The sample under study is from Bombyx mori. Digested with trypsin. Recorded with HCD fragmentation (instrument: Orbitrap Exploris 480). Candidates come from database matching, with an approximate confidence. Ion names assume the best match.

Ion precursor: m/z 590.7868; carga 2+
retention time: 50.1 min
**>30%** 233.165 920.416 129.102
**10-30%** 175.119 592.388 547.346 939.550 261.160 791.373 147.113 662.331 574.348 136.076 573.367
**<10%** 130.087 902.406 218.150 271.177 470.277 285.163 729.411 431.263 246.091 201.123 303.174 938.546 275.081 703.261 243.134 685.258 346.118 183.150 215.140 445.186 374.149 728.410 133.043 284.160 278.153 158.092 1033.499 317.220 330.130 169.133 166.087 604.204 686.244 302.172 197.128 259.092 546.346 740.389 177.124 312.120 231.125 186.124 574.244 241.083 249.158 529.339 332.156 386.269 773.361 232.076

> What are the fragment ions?
147.113 is y1, 218.150 is y2, 317.220 is y3, 431.263 is y4, 662.331 is y6, 791.373 is y7, 920.416 is y8, 1033.499 is y9, 261.160 is b2, 129.102 is y1-18, 130.087 is y1-17, 201.123 is y2-17, 773.361 is y7-18, 902.406 is y8-18, 233.165 is a2, 215.140 is internal IE-28, 232.076 is internal AC[Carbamidomethyl], 241.083 is internal EE-18, 243.134 is internal IE, 259.092 is internal EE, 275.081 is internal C[Carbamidomethyl]N, 312.120 is internal EEA-18, 330.130 is internal EEA, 346.118 is internal AC[Carbamidomethyl]N, 374.149 is internal C[Carbamidomethyl]NV, 445.186 is internal AC[Carbamidomethyl]NV, 133.043 is C(cam) immonium

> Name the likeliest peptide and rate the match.
FIEEAC[Carbamidomethyl]NVAK
Certainty: confident

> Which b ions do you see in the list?
b2.

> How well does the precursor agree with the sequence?
Expected m/z 590.7870; deviation -0.3 ppm.

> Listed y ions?
y1, y2, y3, y4, y6, y7, y8 and y9.

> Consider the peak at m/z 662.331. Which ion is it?
The peak at m/z 662.331 is assigned to y6, which represents the last 6 residues (ACNVAK), charge 1+.